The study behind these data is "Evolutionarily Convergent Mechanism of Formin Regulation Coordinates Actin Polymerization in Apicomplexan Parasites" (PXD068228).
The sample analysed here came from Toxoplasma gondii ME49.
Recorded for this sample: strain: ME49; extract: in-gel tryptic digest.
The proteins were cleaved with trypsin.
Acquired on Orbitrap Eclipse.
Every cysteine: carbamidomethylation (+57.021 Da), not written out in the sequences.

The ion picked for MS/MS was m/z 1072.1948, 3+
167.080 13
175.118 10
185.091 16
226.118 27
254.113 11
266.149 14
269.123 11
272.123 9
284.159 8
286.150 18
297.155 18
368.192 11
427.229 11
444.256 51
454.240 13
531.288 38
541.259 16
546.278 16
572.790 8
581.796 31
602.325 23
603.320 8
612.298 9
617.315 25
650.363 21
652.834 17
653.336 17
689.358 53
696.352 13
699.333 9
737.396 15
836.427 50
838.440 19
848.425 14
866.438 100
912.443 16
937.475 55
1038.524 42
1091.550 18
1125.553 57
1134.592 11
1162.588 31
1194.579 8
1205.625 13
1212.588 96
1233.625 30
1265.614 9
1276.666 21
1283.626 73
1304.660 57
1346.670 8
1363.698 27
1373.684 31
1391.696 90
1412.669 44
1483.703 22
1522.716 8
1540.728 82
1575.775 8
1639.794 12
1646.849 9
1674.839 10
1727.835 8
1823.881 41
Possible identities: {"ERPAPVSEPQAAASPSVGAEASSTTFSASPATR": "99%"}
Modified residues: none; Formula: C135H216N40O51; Monoisotopic mass: 3213.5538 Da; Matched intensity: 97%; Bonds covered: 25 of 32; Protein: Dihydrolipoamide acetyltransferase component of pyruvate dehydrogenase complex (TGRH88_007270, A0A7J6KDQ1); Protein positions: 163-195; Organism: Toxoplasma gondii; Order not shown by the fragments: E1-R2, P3-A4, P5-V6, P9-Q10, P15-S16, P30-T32
Fragment assignments:
866.438 b8+
1212.588 y12+
1391.696 b14+
1540.728 y16+
1283.626 y13+
1125.553 y11+
1304.660 b13+
937.475 y9+
689.358 y7+
444.256 y4+
836.427 y8+
1412.669 y14+
1038.524 y10+
1823.881 y19+
531.288 y5+
1373.684 b14-H2O+
581.796 b11++
1162.588 b11+
1233.625 b12+
226.118 int(PQ)
1363.698 a14+
617.315 b12++
602.325 y6+
1483.703 y15+
1276.666 a13+
650.363 b6+
838.440 a8+
1091.550 b10+
286.150 b2+
297.155 int(PQA)
653.336 b13++ M+1
652.834 b13++
912.443 y19++
185.091 int(SP)
546.278 b10++
541.259 int(PSVGAE)
737.396 b7+
848.425 b8-H2O+
266.149 y5++
167.080 int(SP-H2O)
454.240 b4+
1205.625 a12+
696.352 b14++
1639.794 y17+
269.123 b2-NH3+
254.113 int(SPS-H2O)
1134.592 a11+
427.229 y4-NH3+
368.192 int(PQAA)
175.118 y1+
1674.839 b17+
272.123 int(SPS)
1646.849 a17+
1265.614 y13-H2O+
284.159 int(PVS)
1522.716 y16-H2O+
1575.775 b16+
572.790 b11-H2O++
1194.579 y12-H2O+